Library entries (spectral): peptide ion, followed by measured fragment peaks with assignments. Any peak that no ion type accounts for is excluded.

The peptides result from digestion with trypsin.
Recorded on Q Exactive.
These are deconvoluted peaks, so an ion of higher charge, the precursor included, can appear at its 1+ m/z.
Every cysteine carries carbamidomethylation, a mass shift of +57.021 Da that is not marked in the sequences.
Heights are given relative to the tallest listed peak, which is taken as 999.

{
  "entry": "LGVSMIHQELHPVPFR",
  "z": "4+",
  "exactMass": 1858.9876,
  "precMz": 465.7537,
  "peak_mz": [101.071, 104.053, 110.071, 120.081, 129.102, 129.111, 143.117, 157.097, 158.091, 169.133, 171.112, 175.118, 191.085, 197.128, 219.079, 223.155, 226.118, 244.128, 251.149, 266.124, 376.711, 379.204, 402.213, 419.238, 433.253, 508.250, 553.291, 561.803, 615.357, 752.406, 795.908, 865.491, 1122.585, 1259.654, 1590.808],
  "height": [20, 43, 827, 106, 520, 18, 63, 129, 27, 186, 93, 202, 102, 38, 74, 56, 43, 92, 96, 86, 35, 31, 96, 554, 28, 105, 77, 52, 999, 162, 48, 67, 85, 367, 94],
  "assignment": ["imm(Q)", "imm(M)", "imm(H)", "imm(F)", "GV-CO internal", "imm(R)", "a2", "GV internal", "y1-NH3", "PV-CO internal", "b2", "y1", "SM-CO internal", "PV internal", "SM internal", "IH-CO internal", "GVS-H2O internal", "GVS internal", "IH internal", "HQ internal", "y6(2+)", "IHQ internal", "y3-NH3", "y3", "y7(2+)", "IHQE internal", "y9-NH3(2+)", "y9(2+)", "y5", "y6", "y13(2+)", "y7", "y9", "y10", "y13"]
}
Match probability: 0.99

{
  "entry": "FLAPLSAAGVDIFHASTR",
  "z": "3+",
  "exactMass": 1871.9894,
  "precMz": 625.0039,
  "peak_mz": [110.071, 120.081, 131.081, 141.102, 159.076, 169.097, 173.128, 175.119, 183.113, 183.149, 201.122, 211.143, 230.113, 233.164, 261.159, 280.164, 282.180, 287.134, 298.176, 332.195, 343.160, 363.198, 369.213, 434.234, 440.248, 571.293, 718.358, 722.872, 831.444, 946.471, 1045.529, 1102.564, 1173.599, 1244.633, 1331.670, 1541.805],
  "height": [135, 999, 65, 138, 99, 152, 38, 109, 43, 560, 102, 241, 44, 844, 699, 61, 39, 65, 145, 74, 57, 77, 77, 190, 39, 385, 322, 37, 215, 366, 43, 177, 175, 90, 273, 55],
  "assignment": ["imm(H)", "imm(F)", "SA-CO internal", "AP-CO internal", "SA internal", "AP internal", "LS-CO internal", "y1", "LS-H2O internal", "PL-CO internal", "LS internal", "PL internal", "SAA internal", "a2", "b2", "PLS-H2O internal", "LAP internal", "SAAG internal", "PLS internal", "b3", "AGVD internal", "y3", "APLS internal", "y4", "PLSAA internal", "y5", "y6", "y14(2+)", "y7", "y8", "y9", "y10", "y11", "y12", "y13", "y15"]
}
Match probability: 0.99

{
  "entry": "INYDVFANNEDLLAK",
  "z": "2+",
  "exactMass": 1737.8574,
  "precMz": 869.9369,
  "peak_mz": [120.081, 129.102, 130.086, 136.075, 147.112, 187.107, 200.138, 211.107, 215.102, 218.149, 228.133, 250.117, 278.112, 279.096, 331.232, 362.169, 378.164, 391.197, 393.138, 444.315, 473.161, 489.198, 492.206, 506.220, 559.344, 605.291, 802.426, 916.468, 987.504, 1134.568, 1233.631],
  "height": [123, 139, 80, 210, 155, 25, 136, 171, 93, 242, 999, 165, 350, 205, 143, 67, 142, 119, 375, 114, 57, 145, 156, 223, 80, 36, 41, 216, 290, 608, 51],
  "assignment": ["imm(F)", "y1-H2O", "y1-NH3", "imm(Y)", "y1", "DV-CO internal", "a2", "b2-NH3", "DV internal", "y2", "b2", "NY-CO internal", "NY internal", "YD internal", "y3", "DVF internal", "YDV internal", "b3", "NYD internal", "y4", "NNED internal", "b4-NH3", "NYDV internal", "b4", "y5", "b5", "y7", "y8", "y9", "y10", "y11"]
}
Match probability: 0.99

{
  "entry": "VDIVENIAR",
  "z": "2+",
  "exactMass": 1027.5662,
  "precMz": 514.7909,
  "peak_mz": [158.092, 175.118, 187.107, 215.102, 246.154, 328.185, 343.158, 473.280, 602.321, 701.390, 814.477, 929.501],
  "height": [67, 328, 302, 400, 101, 204, 83, 379, 967, 999, 510, 348],
  "assignment": ["y1-NH3", "y1", "a2", "b2", "y2", "b3", "VEN internal", "y4", "y5", "y6", "y7", "y8"]
}
Match probability: 0.99

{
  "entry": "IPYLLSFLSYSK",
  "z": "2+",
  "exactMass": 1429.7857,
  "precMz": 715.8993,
  "peak_mz": [120.080, 129.102, 130.085, 136.075, 147.112, 173.128, 183.148, 199.179, 201.122, 207.112, 211.143, 216.134, 227.174, 233.127, 234.146, 235.106, 249.158, 261.122, 277.153, 330.180, 348.190, 374.205, 397.205, 435.221, 451.214, 459.293, 466.231, 484.237, 487.288, 597.322, 744.388, 831.418, 944.503, 1057.583, 1220.650, 1317.695],
  "height": [144, 176, 83, 578, 141, 37, 314, 36, 50, 41, 332, 71, 29, 861, 220, 64, 149, 999, 111, 53, 68, 678, 148, 16, 17, 65, 27, 277, 193, 101, 147, 467, 552, 435, 304, 194],
  "assignment": ["imm(F)", "y1-H2O", "y1-NH3", "imm(Y)", "y1", "LS-CO internal", "a2", "LL-CO internal", "LS internal", "SF-CO internal", "b2", "y2-H2O", "LL internal", "PY-CO internal", "y2", "SF internal", "YL-CO internal", "PY internal", "YL internal", "LSF-H2O internal", "LSF internal", "b3", "y3", "SFLS internal", "LSYS internal", "a4", "y4-H2O", "y4", "b4", "y5", "y6", "y7", "y8", "y9", "y10", "y11"]
}
Match probability: 0.99